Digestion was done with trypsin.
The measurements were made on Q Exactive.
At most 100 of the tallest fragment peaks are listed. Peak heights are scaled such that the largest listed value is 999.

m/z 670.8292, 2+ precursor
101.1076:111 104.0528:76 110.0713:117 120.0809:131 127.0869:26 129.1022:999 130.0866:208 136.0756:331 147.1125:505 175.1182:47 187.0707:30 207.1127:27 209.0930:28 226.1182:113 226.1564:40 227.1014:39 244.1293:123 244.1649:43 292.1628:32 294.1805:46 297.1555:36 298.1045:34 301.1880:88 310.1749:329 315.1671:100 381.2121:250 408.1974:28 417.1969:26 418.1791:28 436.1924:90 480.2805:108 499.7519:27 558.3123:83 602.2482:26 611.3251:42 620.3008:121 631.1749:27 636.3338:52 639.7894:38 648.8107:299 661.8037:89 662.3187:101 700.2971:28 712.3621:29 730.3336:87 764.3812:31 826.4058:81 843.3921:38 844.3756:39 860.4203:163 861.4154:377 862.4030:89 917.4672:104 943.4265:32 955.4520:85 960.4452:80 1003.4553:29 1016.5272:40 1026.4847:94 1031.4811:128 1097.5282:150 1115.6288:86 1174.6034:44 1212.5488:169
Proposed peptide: KDAAENTMVAYK
ID confidence: very high
Mods: none | Elemental formula: C57H93N15O20S | Cleavages seen: 11 of 11 | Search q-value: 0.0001 | Observed mass: 1339.644 Da | Residues whose order the peaks leave open: none
Explained peaks:
ion	m/z
y_1	147.1125
y_2	310.1749
y_3	381.2121
y_4	480.2805
y_5	611.3251
y_6	712.3621
y_7	826.4058
y_8	955.4520
y_9	1026.4847
y_10	1097.5282
y_11	1212.5488
b_2	244.1293
b_3	315.1671
b_7	730.3336
b_9	960.4452
b_10	1031.4811
y_1-H2O	129.1022
y_1-NH3	130.0866
y_2-H2O	292.1628
b_2-H2O	226.1182
b_2-NH3	227.1014
b_3-H2O	297.1555
b_9-NH3	943.4265
a_1	101.1076
parent-NH3(2+)	662.3187
int(DA)	187.0707
imm M	104.0528
imm Y	136.0756